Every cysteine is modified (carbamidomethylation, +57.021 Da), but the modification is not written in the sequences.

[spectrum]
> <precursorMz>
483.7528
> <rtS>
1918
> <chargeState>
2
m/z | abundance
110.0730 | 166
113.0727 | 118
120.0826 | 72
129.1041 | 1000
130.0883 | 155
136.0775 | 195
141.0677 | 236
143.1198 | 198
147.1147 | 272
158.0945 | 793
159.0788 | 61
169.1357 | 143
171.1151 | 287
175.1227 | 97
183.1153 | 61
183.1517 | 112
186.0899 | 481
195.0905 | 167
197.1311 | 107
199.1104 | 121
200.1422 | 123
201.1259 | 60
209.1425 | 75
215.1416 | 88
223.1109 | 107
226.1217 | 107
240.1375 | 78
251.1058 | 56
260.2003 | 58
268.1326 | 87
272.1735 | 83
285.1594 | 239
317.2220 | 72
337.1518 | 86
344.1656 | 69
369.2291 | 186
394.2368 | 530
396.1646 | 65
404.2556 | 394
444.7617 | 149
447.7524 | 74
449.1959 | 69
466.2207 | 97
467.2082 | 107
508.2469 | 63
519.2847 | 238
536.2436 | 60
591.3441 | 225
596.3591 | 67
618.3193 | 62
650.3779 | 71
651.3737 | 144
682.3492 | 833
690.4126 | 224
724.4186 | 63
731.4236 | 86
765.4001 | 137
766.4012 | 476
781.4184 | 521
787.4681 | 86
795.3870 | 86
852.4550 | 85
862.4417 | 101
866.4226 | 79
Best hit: NAVYDSGIK [high]
Formula: C42H67N11O15
Calculated monoisotopic mass: 965.4818 Da
Share of listed intensity explained: 47%
Protein: Phosphate acyltransferase (plsX, A0AAW9K0L1)
Residues: 249-257
Organism: Carnobacterium maltaromaticum
Residues the ladder does not order: none
Peak assignments:
mz,ion
129.10,y1-H2O
682.35,y6
158.09,a2
781.42,y7
186.09,b2
404.26,y4
147.11,y1
285.16,b3
519.28,y5
136.08,Imm-Y
130.09,y1-NH3
268.13,b3-NH3
852.46,y8
317.22,y3
260.20,y2

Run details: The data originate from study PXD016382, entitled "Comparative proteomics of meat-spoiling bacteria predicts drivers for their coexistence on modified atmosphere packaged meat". Sample conditions: material: bacterial cells; medium: meat simulation medium; time: exponential growth phase. For digestion, trypsin was used. Recorded with HCD fragmentation (instrument: Q Exactive HF-X).